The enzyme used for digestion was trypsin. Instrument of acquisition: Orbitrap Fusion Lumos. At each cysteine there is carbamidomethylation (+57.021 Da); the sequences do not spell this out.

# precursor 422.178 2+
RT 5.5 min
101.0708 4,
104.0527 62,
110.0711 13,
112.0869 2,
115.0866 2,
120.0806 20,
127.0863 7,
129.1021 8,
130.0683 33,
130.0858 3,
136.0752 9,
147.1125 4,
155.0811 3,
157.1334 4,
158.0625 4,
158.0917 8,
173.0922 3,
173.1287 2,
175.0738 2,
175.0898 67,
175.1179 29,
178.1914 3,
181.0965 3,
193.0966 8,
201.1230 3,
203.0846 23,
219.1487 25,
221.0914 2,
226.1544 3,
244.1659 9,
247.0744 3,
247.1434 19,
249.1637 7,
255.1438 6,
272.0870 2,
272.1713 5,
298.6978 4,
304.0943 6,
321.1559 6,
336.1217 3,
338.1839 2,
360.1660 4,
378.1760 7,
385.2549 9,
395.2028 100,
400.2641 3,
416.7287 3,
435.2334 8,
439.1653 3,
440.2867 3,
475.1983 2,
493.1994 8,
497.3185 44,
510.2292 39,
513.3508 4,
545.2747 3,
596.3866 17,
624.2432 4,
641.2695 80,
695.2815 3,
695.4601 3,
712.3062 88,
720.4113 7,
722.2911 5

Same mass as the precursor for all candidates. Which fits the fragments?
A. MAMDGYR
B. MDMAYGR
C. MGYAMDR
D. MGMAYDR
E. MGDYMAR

Answer A: MAMDGYR. A count of matched b and y ions gives 7 for A, 4 for B, 2 for C, 2 for D and 3 for E.

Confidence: 0.99
Ion assignments: 395.2028 is y3+, 712.3062 is y6+, 641.2695 is y5+, 175.0898 is a2+, 104.0527 is imm M, 510.2292 is y4+, 175.1179 is y1+, 203.0846 is b2+, 136.0752 is imm Y, 493.1994 is y4-NH3+, 158.0917 is y1-NH3+, 193.0966 is int. GY-CO, 378.1760 is y3-NH3+, 304.0943 is int. MDG, 321.1559 is y2-NH3+, 624.2432 is y5-NH3+, 695.2815 is y6-NH3+, 247.0744 is int. MD, 221.0914 is int. GY, 338.1839 is y2+, 112.0869 is imm R-NH3